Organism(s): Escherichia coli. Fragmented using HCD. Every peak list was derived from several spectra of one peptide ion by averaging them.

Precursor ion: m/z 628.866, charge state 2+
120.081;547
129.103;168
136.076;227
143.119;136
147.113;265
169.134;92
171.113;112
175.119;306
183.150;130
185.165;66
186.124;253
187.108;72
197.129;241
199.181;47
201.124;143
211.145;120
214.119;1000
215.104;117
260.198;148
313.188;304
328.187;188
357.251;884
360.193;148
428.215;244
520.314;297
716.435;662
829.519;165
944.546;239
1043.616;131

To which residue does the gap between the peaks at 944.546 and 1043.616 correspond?
The gap is 99.070, which matches valine (V), residue mass 99.068.

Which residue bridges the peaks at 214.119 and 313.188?
The separation is 99.069, consistent with valine (V) at residue mass 99.068.

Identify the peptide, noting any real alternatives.
[+43.0058]-GIVDIPVYPLK (prob. 99%)

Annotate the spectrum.
129.103 -> y1-H2O, 136.076 -> immonium Y, 147.113 -> y1, 169.134 -> int(PV-CO), 183.150 -> int(IP-CO), 186.124 -> a2, 187.108 -> int(VD-CO), 197.129 -> int(PV), 211.145 -> int(IP), 214.119 -> b2, 215.104 -> int(VD), 260.198 -> y2, 313.188 -> b3, 328.187 -> int(IVD), 357.251 -> y3, 360.193 -> int(PVY), 428.215 -> b4, 520.314 -> y4, 716.435 -> y6, 829.519 -> y7, 944.546 -> y8, 1043.616 -> y9

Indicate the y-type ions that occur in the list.
y1, y2, y3, y4, y6, y7, y8 and y9.

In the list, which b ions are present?
b2, b3 and b4.

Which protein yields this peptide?
D-amino acid dehydrogenase (dadA, P0A6J5), residues 263 to 273.

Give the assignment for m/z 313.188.
The m/z 313.188 peak is b3, meaning the first 3 residues (GIV), charge 1+.